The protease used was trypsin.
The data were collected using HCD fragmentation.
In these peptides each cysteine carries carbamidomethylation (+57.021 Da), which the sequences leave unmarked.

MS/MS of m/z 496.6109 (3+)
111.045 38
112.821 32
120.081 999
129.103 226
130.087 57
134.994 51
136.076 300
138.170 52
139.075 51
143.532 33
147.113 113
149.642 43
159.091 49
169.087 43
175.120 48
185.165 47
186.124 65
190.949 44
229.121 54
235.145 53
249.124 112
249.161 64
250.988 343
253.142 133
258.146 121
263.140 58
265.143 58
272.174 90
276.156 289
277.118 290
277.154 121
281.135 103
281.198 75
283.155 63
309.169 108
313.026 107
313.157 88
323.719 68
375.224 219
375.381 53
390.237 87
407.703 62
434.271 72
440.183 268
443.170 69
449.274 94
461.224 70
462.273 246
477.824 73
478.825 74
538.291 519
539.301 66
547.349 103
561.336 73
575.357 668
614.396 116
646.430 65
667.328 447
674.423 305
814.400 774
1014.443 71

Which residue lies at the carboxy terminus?
Residue: lysine (K).

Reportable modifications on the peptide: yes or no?
No modification to report.

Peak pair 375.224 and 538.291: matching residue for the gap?
A gap of 163.067 fits tyrosine (Y), residue mass 163.063.

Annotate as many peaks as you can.
147.113: y1+ +K
276.156: y2+ +E
375.224: y3+ +V
538.291: y4+ +Y
667.328: y5+ +E
814.400: y6+ +F
407.703: y6++
186.124: b2+ +GK
462.273: b4+ +LY
575.357: b5+ +L
674.423: b6+ +V
129.103: y1-H2O+
130.087: y1-NH3+
258.146: y2-H2O+
281.198: b3-H2O+
646.430: a6+
235.145: internal YV-CO
249.124: internal FE-CO
249.161: internal LY-CO
263.140: internal YV
277.118: internal FE
277.154: internal LY
390.237: internal LYL
440.183: internal FEY
120.081: immonium F
136.076: immonium Y

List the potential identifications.
GKLYLVFEYVEK
Probability: 99%

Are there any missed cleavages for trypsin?
1 left uncut: after K2.